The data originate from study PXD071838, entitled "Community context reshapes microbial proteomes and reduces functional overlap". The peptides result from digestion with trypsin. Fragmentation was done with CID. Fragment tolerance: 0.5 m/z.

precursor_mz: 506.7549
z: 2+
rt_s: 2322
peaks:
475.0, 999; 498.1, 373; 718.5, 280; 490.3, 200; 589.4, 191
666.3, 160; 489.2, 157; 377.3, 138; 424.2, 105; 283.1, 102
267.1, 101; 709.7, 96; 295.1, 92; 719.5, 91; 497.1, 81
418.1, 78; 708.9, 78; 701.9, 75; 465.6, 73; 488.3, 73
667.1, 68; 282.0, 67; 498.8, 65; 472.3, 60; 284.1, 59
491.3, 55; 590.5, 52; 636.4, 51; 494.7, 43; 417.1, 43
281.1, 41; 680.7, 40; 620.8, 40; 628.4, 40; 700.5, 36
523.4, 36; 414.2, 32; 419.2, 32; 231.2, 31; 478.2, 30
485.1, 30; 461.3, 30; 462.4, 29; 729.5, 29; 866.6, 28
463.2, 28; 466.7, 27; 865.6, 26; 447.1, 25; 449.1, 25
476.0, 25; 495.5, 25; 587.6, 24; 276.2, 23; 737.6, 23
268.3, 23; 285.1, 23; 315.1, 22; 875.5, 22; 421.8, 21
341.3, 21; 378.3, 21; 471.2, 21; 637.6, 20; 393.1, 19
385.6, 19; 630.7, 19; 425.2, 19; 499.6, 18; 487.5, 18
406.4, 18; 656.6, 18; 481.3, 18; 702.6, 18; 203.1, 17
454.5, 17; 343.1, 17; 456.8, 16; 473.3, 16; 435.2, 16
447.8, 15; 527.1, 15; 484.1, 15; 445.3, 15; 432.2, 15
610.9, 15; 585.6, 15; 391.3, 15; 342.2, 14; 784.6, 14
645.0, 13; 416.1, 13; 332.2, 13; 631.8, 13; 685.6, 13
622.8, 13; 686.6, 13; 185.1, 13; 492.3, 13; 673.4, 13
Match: M[Oxidation]FEVITEK
Match probability: 0.99
Lower-ranked matches: none
Mods: oxidation on M1; Elemental formula: C45H73N9O15S; Precursor mass error: +0.6 ppm; Measured neutral mass: 1011.495 Da; Residues the ladder does not order: E7-K8
Fragment matches:
m/z 267.1: a_2
m/z 276.2: y_2
m/z 295.1: b_2
m/z 377.3: y_3
m/z 378.3: y_3 isotope
m/z 424.2: b_3
m/z 425.2: b_3 isotope
m/z 472.3: y_4-H2O
m/z 490.3: y_4
m/z 491.3: y_4 isotope
m/z 498.1: precursor-H2O++
m/z 523.4: b_4
m/z 589.4: y_5
m/z 590.5: y_5 isotope
m/z 636.4: b_5
m/z 637.6: b_5 isotope
m/z 700.5: y_6-H2O
m/z 718.5: y_6
m/z 719.5: y_6 isotope
m/z 865.6: y_7